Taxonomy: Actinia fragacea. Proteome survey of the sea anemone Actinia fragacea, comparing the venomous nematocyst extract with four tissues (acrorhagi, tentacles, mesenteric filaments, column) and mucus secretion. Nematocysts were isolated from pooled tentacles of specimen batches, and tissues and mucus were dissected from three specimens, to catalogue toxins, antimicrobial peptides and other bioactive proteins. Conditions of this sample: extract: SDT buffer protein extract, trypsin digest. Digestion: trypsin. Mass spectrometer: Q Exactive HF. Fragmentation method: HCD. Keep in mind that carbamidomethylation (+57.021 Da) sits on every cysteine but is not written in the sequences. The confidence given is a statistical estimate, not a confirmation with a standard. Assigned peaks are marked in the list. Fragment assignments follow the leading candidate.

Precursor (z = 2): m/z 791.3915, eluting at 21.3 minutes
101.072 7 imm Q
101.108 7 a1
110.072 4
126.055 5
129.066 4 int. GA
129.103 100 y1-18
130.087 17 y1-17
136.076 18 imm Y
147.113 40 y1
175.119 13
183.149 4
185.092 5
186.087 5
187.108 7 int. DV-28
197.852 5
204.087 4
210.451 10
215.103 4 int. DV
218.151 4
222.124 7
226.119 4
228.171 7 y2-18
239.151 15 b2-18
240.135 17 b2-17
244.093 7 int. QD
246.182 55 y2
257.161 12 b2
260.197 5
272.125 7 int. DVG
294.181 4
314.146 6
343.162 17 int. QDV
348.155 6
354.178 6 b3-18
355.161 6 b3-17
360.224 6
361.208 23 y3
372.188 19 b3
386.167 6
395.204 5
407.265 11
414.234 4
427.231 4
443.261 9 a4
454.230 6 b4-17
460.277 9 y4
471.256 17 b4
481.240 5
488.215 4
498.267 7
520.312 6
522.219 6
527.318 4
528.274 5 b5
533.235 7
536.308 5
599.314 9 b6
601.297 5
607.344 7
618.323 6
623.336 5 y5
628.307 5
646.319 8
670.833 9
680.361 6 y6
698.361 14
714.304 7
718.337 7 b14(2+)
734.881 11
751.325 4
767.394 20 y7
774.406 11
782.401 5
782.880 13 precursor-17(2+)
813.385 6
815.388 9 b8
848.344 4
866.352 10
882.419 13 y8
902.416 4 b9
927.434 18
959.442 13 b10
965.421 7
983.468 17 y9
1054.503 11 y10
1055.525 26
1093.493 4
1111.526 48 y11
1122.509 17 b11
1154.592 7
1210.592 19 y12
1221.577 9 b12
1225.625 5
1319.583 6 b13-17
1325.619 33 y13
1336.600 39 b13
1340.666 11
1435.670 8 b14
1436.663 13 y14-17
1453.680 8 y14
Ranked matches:
#1 KQDVGATDSGYVDVK (high, 99%)
Mods: none | Chemical formula: C67H108N18O26 | Monoisotopic mass: 1580.7682 Da | Precursor mass error: +0.1 ppm | Intensity explained: 68% | Bond coverage: 14 of 14 | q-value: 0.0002 | Protein match: Cathepsin L1-like (LOC116305713, A0A6P8J027) | Location: 215-229 | Observed mass: 1580.768 Da